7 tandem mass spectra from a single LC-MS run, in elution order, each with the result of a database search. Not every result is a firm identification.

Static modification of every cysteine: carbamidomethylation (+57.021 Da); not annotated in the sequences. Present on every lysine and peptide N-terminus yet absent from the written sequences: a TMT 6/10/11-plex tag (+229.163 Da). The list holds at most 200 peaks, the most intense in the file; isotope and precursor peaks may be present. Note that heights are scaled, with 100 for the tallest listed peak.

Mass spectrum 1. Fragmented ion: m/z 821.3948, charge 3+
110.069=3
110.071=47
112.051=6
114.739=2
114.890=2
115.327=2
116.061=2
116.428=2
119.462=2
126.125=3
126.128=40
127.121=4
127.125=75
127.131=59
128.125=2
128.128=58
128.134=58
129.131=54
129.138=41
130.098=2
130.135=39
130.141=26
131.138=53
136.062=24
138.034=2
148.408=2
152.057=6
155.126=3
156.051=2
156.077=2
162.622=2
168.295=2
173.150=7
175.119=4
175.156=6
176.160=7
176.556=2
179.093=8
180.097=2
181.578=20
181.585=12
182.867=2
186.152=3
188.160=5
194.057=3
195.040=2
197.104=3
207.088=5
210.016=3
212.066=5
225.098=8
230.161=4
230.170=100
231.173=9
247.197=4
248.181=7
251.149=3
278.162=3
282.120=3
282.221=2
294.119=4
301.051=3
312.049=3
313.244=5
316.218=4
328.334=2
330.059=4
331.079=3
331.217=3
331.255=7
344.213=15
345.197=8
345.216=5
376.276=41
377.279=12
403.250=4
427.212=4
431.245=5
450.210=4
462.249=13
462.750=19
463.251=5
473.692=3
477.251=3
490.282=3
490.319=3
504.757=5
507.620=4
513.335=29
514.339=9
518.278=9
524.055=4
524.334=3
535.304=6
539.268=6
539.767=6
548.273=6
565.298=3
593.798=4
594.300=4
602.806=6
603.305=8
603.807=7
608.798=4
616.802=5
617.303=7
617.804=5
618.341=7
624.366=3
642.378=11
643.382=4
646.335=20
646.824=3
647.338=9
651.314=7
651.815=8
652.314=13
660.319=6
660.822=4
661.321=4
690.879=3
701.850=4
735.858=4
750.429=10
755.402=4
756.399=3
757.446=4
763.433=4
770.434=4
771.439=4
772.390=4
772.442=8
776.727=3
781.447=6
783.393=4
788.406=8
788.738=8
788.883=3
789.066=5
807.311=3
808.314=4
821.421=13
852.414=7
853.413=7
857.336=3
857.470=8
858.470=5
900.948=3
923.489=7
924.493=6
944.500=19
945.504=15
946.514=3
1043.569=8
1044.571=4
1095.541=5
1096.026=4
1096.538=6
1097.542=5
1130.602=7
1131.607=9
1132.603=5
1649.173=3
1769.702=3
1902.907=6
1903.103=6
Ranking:
1. NSSQHS[Phospho]VGSHSVSSQEHK via the M+2 peak	0.98
Bonds covered: 13 of 17; Organism: Plasmodium falciparum; Neutral mass: 2461.163 Da (M+2 peak)
Annotation: [(110.071, "imm. H"), (126.125, "reporter"), (126.128, "reporter"), (127.121, "reporter"), (127.125, "reporter"), (127.131, "reporter"), (128.125, "reporter"), (128.128, "reporter"), (128.134, "reporter"), (129.131, "reporter"), (129.138, "reporter"), (130.135, "reporter"), (130.141, "reporter"), (131.138, "reporter"), (230.170, "cleaved tag"), (231.173, "cleaved tag isotope"), (282.120, "int(GSH)"), (316.218, "a1"), (344.213, "b1"), (345.216, "b1 isotope"), (376.276, "y1"), (377.279, "y1 isotope"), (403.250, "a2"), (431.245, "b2"), (490.282, "a3"), (504.757, "b8-H3PO4^2+"), (513.335, "y2"), (514.339, "y2 isotope"), (518.278, "b3"), (548.273, "b9-H3PO4^2+"), (616.802, "b10-H3PO4^2+"), (617.303, "b10-H3PO4^2+ isotope"), (617.804, "b10-H3PO4^2+ 2nd isotope"), (618.341, "a4"), (624.366, "y3-H2O"), (642.378, "y3"), (643.382, "y3 isotope"), (646.335, "b4"), (647.338, "b4 isotope"), (660.319, "b11-H3PO4^2+"), (660.822, "b11-H3PO4^2+ isotope"), (661.321, "b11-H3PO4^2+ 2nd isotope"), (755.402, "a5"), (756.399, "a5 isotope"), (770.434, "y4"), (771.439, "y4 isotope"), (772.442, "y4 2nd isotope"), (783.393, "b5"), (852.414, "b6-H3PO4"), (853.413, "b6-H3PO4 isotope"), (857.470, "y5"), (858.470, "y5 isotope"), (944.500, "y6"), (945.504, "y6 isotope"), (946.514, "y6 2nd isotope"), (1043.569, "y7"), (1044.571, "y7 isotope"), (1095.541, "b9-H3PO4"), (1096.538, "b9-H3PO4 isotope"), (1097.542, "b9-H3PO4 2nd isotope"), (1130.602, "y8"), (1131.607, "y8 isotope"), (1132.603, "y8 2nd isotope")]

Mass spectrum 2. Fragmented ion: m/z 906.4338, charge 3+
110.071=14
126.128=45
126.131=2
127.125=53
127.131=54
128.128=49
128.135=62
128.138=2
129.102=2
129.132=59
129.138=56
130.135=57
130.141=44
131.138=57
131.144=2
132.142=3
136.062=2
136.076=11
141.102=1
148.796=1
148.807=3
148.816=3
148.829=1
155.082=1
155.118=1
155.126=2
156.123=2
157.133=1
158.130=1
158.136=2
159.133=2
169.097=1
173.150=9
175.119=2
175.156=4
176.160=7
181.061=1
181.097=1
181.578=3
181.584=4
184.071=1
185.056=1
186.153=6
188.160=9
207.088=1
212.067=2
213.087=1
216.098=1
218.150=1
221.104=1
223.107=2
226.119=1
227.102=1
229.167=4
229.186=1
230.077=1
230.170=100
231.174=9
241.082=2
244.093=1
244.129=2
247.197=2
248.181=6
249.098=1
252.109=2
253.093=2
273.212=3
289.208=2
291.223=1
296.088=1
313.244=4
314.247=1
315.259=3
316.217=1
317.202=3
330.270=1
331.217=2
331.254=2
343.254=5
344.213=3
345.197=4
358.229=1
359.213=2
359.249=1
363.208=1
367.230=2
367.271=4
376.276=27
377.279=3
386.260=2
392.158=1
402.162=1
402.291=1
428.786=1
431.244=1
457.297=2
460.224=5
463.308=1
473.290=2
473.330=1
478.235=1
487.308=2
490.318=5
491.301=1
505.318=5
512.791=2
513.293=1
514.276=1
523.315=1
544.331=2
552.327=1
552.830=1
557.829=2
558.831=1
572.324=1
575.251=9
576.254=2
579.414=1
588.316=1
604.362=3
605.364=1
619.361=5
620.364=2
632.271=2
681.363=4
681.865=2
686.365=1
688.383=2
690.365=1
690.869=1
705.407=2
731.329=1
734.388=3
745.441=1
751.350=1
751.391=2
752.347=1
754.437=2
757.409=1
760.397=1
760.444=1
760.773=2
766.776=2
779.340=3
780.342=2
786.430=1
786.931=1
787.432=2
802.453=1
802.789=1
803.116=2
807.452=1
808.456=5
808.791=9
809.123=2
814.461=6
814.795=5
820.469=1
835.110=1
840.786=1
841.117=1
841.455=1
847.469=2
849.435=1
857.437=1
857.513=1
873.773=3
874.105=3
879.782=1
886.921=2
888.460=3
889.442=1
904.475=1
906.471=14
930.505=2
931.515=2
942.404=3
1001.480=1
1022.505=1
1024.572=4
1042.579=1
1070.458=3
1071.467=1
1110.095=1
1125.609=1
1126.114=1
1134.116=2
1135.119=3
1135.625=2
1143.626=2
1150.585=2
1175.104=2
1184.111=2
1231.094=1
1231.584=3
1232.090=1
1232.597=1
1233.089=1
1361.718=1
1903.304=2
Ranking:
1. DDDGFYQTCKT[Phospho]IDENK via the M+1 peak	0.70
2. DDDGFYQT[Phospho]CKTIDENK via the M+1 peak	0.30
Organism: Plasmodium falciparum; Neutral mass: 2716.280 Da (M+1 peak)
Annotation (best match): [(126.128, "reporter"), (126.131, "reporter"), (127.125, "reporter"), (127.131, "reporter"), (128.128, "reporter"), (128.135, "reporter"), (128.138, "reporter"), (129.132, "reporter"), (129.138, "reporter"), (130.135, "reporter"), (130.141, "reporter"), (131.138, "reporter"), (131.144, "reporter"), (132.142, "reporter isotope"), (136.076, "imm. Y"), (230.170, "cleaved tag"), (231.174, "cleaved tag isotope"), (317.202, "a1"), (345.197, "b1"), (359.249, "y1-NH3"), (376.276, "y1"), (377.279, "y1 isotope"), (460.224, "b2"), (473.290, "y2-NH3"), (490.318, "y2"), (575.251, "b3"), (576.254, "b3 isotope"), (619.361, "y3"), (620.364, "y3 isotope"), (632.271, "b4"), (734.388, "y4"), (751.350, "a5"), (752.347, "a5 isotope"), (779.340, "b5"), (780.342, "b5 isotope"), (847.469, "y5"), (930.505, "y6-H3PO4"), (931.515, "y6-H3PO4 isotope"), (942.404, "b6"), (1070.458, "b7"), (1071.467, "b7 isotope")]

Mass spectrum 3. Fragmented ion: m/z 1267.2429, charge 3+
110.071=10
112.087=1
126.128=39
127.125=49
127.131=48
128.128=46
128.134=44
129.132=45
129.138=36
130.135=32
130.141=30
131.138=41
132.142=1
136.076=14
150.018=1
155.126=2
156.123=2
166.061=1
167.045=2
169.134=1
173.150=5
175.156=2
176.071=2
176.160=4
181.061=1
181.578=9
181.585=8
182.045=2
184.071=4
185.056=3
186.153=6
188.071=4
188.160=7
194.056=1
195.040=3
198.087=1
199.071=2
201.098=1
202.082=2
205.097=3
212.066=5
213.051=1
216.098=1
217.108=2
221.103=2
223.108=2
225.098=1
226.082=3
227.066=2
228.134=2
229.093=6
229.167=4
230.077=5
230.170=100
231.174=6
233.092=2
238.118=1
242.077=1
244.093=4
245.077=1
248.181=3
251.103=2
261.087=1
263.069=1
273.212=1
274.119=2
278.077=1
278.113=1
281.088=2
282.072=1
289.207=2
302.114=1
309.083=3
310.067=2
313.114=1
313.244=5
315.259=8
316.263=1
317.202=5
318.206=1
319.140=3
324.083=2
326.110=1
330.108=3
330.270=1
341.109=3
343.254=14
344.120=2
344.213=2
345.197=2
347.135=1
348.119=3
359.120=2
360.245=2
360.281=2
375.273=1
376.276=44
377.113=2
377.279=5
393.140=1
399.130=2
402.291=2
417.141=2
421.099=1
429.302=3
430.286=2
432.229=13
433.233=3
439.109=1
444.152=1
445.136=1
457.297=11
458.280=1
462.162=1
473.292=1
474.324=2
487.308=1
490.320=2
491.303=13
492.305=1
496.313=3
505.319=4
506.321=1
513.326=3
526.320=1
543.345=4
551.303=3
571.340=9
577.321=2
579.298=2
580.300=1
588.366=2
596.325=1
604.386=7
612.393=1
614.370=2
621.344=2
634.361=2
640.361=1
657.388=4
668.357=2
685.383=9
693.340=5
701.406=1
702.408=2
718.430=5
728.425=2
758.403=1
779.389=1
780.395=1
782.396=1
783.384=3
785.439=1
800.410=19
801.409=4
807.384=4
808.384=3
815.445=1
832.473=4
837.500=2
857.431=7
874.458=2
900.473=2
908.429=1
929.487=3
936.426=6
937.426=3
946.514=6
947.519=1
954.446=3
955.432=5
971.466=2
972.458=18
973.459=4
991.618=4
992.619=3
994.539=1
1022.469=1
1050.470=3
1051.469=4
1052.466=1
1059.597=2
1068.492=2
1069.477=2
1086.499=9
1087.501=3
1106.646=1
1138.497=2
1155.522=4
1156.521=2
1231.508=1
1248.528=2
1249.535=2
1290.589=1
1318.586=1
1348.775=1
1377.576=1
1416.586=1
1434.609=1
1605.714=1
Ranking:
1. SDFNNENM[Oxidation]DELNVS[Phospho]PTHT[Phospho]EIDKEEK via the M+1 peak	0.40
2. SDFNNENM[Oxidation]DELNVS[Phospho]PT[Phospho]HTEIDKEEK via the M+1 peak	0.40
3. SDFNNENM[Oxidation]DELNVSPT[Phospho]HT[Phospho]EIDKEEK via the M+1 peak	0.15
Organism: Plasmodium falciparum; Neutral mass: 3798.707 Da (M+1 peak)
Annotation (best match): [(110.071, "imm. H"), (126.128, "reporter"), (127.125, "reporter"), (127.131, "reporter"), (128.128, "reporter"), (128.134, "reporter"), (129.132, "reporter"), (129.138, "reporter"), (130.135, "reporter"), (130.141, "reporter"), (131.138, "reporter"), (132.142, "reporter isotope"), (230.170, "cleaved tag"), (231.174, "cleaved tag isotope"), (289.207, "a1"), (317.202, "b1"), (318.206, "b1 isotope"), (376.276, "y1"), (377.113, "int(NM[Oxidation]D)"), (377.279, "y1 isotope"), (432.229, "b2"), (433.233, "b2 isotope"), (487.308, "y2-H2O"), (496.313, "y4^2+"), (505.319, "y2"), (506.321, "y2 isotope"), (551.303, "a3"), (579.298, "b3"), (580.300, "b3 isotope"), (634.361, "y3"), (693.340, "b4"), (779.389, "a5"), (780.395, "a5 isotope"), (807.384, "b5"), (808.384, "b5 isotope"), (908.429, "a6"), (936.426, "b6"), (937.426, "b6 isotope"), (991.618, "y4"), (992.619, "y4 isotope"), (1022.469, "a7"), (1050.470, "b7"), (1051.469, "b7 isotope"), (1052.466, "b7 2nd isotope"), (1106.646, "y5"), (1248.528, "b9-CH4SO"), (1249.535, "b9-CH4SO isotope"), (1348.775, "y7"), (1377.576, "b10-CH4SO")]

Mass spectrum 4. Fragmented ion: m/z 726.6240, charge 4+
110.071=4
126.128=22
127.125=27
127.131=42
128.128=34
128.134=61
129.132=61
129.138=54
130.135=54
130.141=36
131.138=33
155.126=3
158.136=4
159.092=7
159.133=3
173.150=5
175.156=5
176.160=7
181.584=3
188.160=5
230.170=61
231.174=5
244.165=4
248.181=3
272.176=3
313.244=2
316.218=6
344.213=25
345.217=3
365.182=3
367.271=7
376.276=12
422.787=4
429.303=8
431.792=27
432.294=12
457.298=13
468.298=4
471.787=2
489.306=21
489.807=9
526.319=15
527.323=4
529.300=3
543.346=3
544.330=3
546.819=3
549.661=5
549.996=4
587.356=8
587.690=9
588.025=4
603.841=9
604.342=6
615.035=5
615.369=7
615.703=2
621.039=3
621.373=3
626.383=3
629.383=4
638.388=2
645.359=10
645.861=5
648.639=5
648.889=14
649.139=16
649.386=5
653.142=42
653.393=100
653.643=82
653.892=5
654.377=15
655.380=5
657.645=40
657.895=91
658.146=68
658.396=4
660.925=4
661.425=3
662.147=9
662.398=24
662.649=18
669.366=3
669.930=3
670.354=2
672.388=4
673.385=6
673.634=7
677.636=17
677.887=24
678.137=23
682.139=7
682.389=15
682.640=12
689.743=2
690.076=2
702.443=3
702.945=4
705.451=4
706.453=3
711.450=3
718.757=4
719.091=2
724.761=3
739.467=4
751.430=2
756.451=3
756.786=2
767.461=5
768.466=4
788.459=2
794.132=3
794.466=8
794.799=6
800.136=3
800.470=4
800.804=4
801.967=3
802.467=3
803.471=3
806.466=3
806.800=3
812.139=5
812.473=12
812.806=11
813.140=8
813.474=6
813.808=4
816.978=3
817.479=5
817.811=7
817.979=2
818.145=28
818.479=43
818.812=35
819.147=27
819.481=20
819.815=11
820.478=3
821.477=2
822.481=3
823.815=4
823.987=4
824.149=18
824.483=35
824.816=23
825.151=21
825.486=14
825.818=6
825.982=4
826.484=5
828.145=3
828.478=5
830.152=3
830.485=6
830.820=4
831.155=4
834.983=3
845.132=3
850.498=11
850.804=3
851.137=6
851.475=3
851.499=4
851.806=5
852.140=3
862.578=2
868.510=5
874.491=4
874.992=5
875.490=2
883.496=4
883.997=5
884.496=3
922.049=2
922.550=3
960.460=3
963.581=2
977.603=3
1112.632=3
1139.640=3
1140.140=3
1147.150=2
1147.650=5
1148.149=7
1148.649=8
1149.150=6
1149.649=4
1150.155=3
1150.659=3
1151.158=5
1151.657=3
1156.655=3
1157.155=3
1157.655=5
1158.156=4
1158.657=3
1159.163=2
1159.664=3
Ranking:
1. NIS[Phospho]QIT[Phospho]IKT[Phospho]NDDEKK	0.50
Neutral mass: 2902.467 Da
Annotation: [(126.128, "reporter"), (127.125, "reporter"), (127.131, "reporter"), (128.128, "reporter"), (128.134, "reporter"), (129.132, "reporter"), (129.138, "reporter"), (130.135, "reporter"), (130.141, "reporter"), (131.138, "reporter"), (230.170, "cleaved tag"), (231.174, "cleaved tag isotope"), (316.218, "a1"), (344.213, "b1"), (345.217, "b1 isotope"), (367.271, "y2^2+"), (376.276, "y1"), (422.787, "y3-H2O^2+"), (429.303, "a2"), (431.792, "y3^2+"), (432.294, "y3^2+ isotope"), (457.298, "b2"), (489.306, "y4^2+"), (489.807, "y4^2+ isotope"), (526.319, "b3-H3PO4"), (527.323, "b3-H3PO4 isotope"), (546.819, "y5^2+"), (603.841, "y6^2+"), (604.342, "y6^2+ isotope"), (645.359, "y7-H3PO4^2+"), (645.861, "y7-H3PO4^2+ isotope"), (654.377, "b4-H3PO4"), (655.380, "b4-H3PO4 isotope"), (767.461, "b5-H3PO4"), (768.466, "b5-H3PO4 isotope"), (823.987, "y8-H3PO4^2+"), (862.578, "y3"), (977.603, "y4")]

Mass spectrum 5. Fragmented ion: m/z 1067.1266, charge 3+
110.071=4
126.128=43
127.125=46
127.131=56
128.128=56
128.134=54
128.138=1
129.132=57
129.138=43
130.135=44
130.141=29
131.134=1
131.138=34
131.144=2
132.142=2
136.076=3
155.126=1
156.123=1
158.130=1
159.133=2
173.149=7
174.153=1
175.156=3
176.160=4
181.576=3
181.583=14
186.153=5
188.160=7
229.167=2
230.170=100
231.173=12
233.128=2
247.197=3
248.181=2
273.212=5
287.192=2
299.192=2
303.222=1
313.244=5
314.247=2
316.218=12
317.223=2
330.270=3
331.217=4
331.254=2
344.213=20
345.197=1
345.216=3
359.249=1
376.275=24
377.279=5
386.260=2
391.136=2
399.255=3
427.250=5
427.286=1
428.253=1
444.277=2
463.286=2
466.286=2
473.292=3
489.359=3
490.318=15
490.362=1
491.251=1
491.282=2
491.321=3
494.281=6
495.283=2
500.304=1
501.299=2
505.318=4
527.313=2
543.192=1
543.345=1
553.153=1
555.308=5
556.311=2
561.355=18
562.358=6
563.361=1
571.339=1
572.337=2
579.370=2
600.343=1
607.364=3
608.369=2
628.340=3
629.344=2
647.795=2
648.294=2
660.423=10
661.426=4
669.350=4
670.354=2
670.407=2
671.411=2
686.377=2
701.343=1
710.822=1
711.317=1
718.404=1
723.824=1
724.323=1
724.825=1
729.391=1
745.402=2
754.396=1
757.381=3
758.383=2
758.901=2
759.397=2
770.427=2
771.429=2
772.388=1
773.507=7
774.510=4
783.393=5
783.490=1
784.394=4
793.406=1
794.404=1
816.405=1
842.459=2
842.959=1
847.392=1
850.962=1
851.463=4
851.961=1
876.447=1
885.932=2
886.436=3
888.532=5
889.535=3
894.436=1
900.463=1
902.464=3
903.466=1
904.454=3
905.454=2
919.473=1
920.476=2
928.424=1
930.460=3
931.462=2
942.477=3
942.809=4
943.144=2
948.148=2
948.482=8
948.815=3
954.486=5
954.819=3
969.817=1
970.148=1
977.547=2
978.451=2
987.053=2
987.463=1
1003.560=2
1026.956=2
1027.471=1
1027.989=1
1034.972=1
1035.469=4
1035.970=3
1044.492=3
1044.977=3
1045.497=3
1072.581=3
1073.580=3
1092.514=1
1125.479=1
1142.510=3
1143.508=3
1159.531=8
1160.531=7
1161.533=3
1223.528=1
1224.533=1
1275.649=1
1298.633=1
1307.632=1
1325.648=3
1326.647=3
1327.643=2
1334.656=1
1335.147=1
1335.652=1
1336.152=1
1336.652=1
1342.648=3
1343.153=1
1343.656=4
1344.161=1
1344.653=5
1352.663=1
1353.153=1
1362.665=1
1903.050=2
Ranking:
1. NM[Oxidation]QNNFNDKS[Phospho]S[Phospho]DS[Phospho]DDIVANK	0.75
Neutral mass: 3198.358 Da
Annotation: [(126.128, "reporter"), (127.125, "reporter"), (127.131, "reporter"), (128.128, "reporter"), (128.134, "reporter"), (128.138, "reporter"), (129.132, "reporter"), (129.138, "reporter"), (130.135, "reporter"), (130.141, "reporter"), (131.134, "reporter"), (131.138, "reporter"), (131.144, "reporter"), (132.142, "reporter isotope"), (230.170, "cleaved tag"), (231.173, "cleaved tag isotope"), (316.218, "a1"), (317.223, "a1 isotope"), (344.213, "b1"), (345.216, "b1 isotope"), (359.249, "y1-NH3"), (376.275, "y1"), (377.279, "y1 isotope"), (427.250, "b2-CH4SO"), (428.253, "b2-CH4SO isotope"), (473.292, "y2-NH3"), (490.318, "y2"), (491.251, "b2"), (543.345, "y3-H2O"), (555.308, "b3-CH4SO"), (556.311, "b3-CH4SO isotope"), (561.355, "y3"), (562.358, "y3 isotope"), (563.361, "y3 2nd isotope"), (660.423, "y4"), (661.426, "y4 isotope"), (669.350, "b4-CH4SO"), (670.354, "b4-CH4SO isotope"), (773.507, "y5"), (774.510, "y5 isotope"), (783.393, "b5-CH4SO"), (784.394, "b5-CH4SO isotope"), (847.392, "b5"), (888.532, "y6"), (889.535, "y6 isotope"), (930.460, "b6-CH4SO"), (931.462, "b6-CH4SO isotope"), (1003.560, "y7"), (1072.581, "y8-H3PO4"), (1073.580, "y8-H3PO4 isotope"), (1159.531, "b8-CH4SO"), (1160.531, "b8-CH4SO isotope"), (1161.533, "b8-CH4SO 2nd isotope"), (1223.528, "b8"), (1224.533, "b8 isotope")]

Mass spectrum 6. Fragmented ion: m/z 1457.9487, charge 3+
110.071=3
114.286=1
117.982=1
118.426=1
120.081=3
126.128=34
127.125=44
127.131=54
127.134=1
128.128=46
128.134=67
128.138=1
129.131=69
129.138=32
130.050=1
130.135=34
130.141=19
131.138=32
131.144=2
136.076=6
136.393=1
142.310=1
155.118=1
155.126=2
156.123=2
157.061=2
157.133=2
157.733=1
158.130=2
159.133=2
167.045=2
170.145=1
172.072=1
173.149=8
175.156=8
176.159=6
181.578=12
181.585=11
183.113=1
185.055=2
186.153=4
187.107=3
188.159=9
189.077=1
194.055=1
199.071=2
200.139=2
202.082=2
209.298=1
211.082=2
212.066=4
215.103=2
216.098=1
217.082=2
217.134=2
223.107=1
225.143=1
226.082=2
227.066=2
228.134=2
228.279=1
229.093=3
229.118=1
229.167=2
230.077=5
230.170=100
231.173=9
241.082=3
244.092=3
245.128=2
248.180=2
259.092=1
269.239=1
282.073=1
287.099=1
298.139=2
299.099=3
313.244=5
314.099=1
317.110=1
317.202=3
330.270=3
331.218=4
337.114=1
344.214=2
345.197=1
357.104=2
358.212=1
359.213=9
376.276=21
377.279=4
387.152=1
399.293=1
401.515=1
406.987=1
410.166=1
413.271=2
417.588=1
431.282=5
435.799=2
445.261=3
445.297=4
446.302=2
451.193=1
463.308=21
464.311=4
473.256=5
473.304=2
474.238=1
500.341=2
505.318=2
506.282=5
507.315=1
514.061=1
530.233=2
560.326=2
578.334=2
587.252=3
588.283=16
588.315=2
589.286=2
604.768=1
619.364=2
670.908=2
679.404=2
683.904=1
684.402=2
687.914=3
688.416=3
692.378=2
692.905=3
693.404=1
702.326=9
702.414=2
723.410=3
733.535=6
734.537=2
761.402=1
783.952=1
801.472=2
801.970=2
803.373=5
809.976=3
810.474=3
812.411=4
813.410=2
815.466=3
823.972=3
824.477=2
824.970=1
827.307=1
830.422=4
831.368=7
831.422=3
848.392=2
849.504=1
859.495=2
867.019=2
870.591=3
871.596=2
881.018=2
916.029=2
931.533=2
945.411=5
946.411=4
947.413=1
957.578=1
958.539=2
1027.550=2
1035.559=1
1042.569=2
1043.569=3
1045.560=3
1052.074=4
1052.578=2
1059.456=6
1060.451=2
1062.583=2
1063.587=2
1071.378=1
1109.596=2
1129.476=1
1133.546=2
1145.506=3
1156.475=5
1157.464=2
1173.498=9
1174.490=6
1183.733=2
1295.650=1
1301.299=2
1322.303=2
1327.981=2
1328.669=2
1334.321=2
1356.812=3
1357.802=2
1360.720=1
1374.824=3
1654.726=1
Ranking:
1. SRQGTQASKPFLSS[Phospho]ADNEEDEES[Phospho]S[Phospho]FS[Phospho]SNDSK	0.10
2. SRQGTQASKPFLSS[Phospho]ADNEEDEES[Phospho]S[Phospho]FSS[Phospho]NDSK	0.10
3. SRQGTQASKPFLS[Phospho]S[Phospho]ADNEEDEES[Phospho]S[Phospho]FSSNDSK	0.10
4. SRQGTQASKPFLS[Phospho]S[Phospho]ADNEEDEES[Phospho]SFS[Phospho]SNDSK	0.10
Neutral mass: 4370.824 Da
Annotation (best match): [(120.081, "imm. F"), (126.128, "reporter"), (127.125, "reporter"), (127.131, "reporter"), (127.134, "reporter"), (128.128, "reporter"), (128.134, "reporter"), (128.138, "reporter"), (129.131, "reporter"), (129.138, "reporter"), (130.135, "reporter"), (130.141, "reporter"), (131.138, "reporter"), (131.144, "reporter"), (230.170, "cleaved tag"), (231.173, "cleaved tag isotope"), (317.202, "b1"), (376.276, "y1"), (377.279, "y1 isotope"), (445.297, "y2-H2O"), (446.302, "y2-H2O isotope"), (463.308, "y2"), (464.311, "y2 isotope"), (473.304, "b2"), (560.326, "y3-H2O"), (578.334, "y3"), (692.378, "y4"), (692.905, "b9-H2O^2+"), (693.404, "b9-H2O^2+ isotope"), (761.402, "y5-H2O"), (815.466, "b11-NH3^2+"), (823.972, "b11^2+"), (824.477, "b11^2+ isotope"), (1027.550, "b8-H2O"), (1045.560, "b8")]

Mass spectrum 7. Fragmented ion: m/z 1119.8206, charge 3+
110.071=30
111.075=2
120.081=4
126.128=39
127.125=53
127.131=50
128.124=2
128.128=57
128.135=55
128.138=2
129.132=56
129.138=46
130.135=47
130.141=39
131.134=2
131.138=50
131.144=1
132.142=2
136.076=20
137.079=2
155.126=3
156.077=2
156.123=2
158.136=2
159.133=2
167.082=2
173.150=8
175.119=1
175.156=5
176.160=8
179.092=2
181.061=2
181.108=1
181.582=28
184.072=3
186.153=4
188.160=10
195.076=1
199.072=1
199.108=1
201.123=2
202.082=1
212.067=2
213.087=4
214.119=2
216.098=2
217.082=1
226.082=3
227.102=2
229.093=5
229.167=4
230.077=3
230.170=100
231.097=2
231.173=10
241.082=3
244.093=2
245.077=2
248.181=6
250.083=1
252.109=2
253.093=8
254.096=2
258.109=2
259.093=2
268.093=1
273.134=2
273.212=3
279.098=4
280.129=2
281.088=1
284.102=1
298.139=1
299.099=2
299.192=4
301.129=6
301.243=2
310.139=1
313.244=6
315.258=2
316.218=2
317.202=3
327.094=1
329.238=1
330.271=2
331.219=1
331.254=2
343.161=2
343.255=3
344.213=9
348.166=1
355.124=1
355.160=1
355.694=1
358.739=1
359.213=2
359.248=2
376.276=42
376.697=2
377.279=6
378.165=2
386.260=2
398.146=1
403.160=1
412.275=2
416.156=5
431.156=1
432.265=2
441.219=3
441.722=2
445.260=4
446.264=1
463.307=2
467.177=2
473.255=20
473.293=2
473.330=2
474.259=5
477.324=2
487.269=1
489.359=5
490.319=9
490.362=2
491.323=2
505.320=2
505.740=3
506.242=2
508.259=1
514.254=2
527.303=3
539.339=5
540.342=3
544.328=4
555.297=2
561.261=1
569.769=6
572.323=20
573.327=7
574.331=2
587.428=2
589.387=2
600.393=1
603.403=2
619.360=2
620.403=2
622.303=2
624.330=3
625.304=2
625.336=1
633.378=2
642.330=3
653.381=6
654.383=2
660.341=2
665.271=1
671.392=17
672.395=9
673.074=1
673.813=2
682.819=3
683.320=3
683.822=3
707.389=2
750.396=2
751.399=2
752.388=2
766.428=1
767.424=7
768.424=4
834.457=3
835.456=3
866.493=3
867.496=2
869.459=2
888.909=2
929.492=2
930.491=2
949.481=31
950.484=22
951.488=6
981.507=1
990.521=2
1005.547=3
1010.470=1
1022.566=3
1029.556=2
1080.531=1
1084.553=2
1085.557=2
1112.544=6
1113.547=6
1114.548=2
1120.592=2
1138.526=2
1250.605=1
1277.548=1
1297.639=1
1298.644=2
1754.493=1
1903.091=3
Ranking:
1. NEVVYDYHDISNDAT[Phospho]S[Phospho]DYVNNYK via the M+1 peak	0.40
2. NEVVYDYHDIS[Phospho]NDATS[Phospho]DYVNNYK via the M+1 peak	0.30
3. NEVVYDYHDIS[Phospho]NDAT[Phospho]SDYVNNYK via the M+1 peak	0.20
Organism: Plasmodium falciparum; Neutral mass: 3356.440 Da (M+1 peak)
Annotation (best match): [(110.071, "imm. H"), (111.075, "imm. H isotope"), (126.128, "reporter"), (127.125, "reporter"), (127.131, "reporter"), (128.124, "reporter"), (128.128, "reporter"), (128.135, "reporter"), (128.138, "reporter"), (129.132, "reporter"), (129.138, "reporter"), (130.135, "reporter"), (130.141, "reporter"), (131.134, "reporter"), (131.138, "reporter"), (131.144, "reporter"), (132.142, "reporter isotope"), (136.076, "imm. Y"), (137.079, "imm. Y isotope"), (230.170, "cleaved tag"), (231.173, "cleaved tag isotope"), (316.218, "a1"), (344.213, "b1"), (359.248, "y1-NH3"), (376.276, "y1"), (377.279, "y1 isotope"), (378.165, "int(VYD)"), (416.156, "int(DYH)"), (445.260, "a2"), (446.264, "a2 isotope"), (473.255, "b2"), (474.259, "b2 isotope"), (539.339, "y2"), (540.342, "y2 isotope"), (544.328, "a3"), (555.297, "b3-NH3"), (572.323, "b3"), (573.327, "b3 isotope"), (574.331, "b3 2nd isotope"), (625.304, "b8^2+"), (653.381, "y3"), (654.383, "y3 isotope"), (671.392, "b4"), (672.395, "b4 isotope"), (673.813, "b9-H2O^2+"), (682.819, "b9^2+"), (683.320, "b9^2+ isotope"), (683.822, "b9^2+ 2nd isotope"), (750.396, "y4-NH3"), (751.399, "y4-NH3 isotope"), (767.424, "y4"), (768.424, "y4 isotope"), (834.457, "b5"), (835.456, "b5 isotope"), (866.493, "y5"), (867.496, "y5 isotope"), (949.481, "b6"), (950.484, "b6 isotope"), (951.488, "b6 2nd isotope"), (1029.556, "y6"), (1084.553, "a7"), (1085.557, "a7 isotope"), (1112.544, "b7"), (1113.547, "b7 isotope"), (1114.548, "b7 2nd isotope")]

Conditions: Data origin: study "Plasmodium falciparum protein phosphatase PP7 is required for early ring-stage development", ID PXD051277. Sample organism: Plasmodium falciparum 3D7. Sample conditions: strain: 3D7 DiCre PP7-HA:loxP; material: schizonts (saponin-lysed parasite pellet); medium: RPMI 1640 with Albumax II in human erythrocytes; extract: SMOAC phosphopeptide enrichment, basic reversed-phase fractionation; tmt channels: vehicle (DMSO) vs rapamycin-induced PP7 disruption, 5 each; fraction: fraction 4. For digestion, trypsin was used. Fragment spectra were generated by HCD and measured on Orbitrap Eclipse.